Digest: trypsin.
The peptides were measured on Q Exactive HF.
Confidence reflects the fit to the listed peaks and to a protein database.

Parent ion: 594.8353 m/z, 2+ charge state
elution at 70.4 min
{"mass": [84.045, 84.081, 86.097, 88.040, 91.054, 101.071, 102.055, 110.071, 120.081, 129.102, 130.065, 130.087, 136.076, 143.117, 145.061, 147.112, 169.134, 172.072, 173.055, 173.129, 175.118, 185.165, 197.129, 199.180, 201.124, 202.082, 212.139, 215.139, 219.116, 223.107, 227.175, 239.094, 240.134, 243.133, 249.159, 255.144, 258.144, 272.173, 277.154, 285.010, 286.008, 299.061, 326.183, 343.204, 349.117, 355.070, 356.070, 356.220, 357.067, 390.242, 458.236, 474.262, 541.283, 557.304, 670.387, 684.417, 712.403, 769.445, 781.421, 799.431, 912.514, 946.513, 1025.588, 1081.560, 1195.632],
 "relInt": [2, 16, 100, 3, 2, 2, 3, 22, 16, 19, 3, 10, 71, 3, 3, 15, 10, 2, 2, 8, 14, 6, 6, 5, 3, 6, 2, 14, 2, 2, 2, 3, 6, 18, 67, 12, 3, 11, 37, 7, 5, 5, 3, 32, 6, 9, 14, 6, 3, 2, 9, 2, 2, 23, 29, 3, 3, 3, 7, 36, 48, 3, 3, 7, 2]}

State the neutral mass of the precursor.
The calculation (m/z − 1.00728) × 2 returns 1187.656 Da.

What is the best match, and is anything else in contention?
YLLEIVDAPR, probability 0.99

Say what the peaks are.
86.097 L/I immonium, 136.076 Y immonium, 249.159 a2, 912.514 y8, 277.154 b2, 799.431 y7, 670.387 y6, 557.304 y5, 243.133 LE internal, 175.118 y1, 215.139 LE-CO internal, 255.144 y2-NH3, 272.173 y2, 458.236 y4, 781.421 y7-H2O, 356.220 LLE internal, 199.180 LL-CO internal, 102.055 E immonium, 88.040 D immonium, 326.183 y3-NH3, 227.175 LL internal, 84.045 E-H2O immonium, 390.242 b3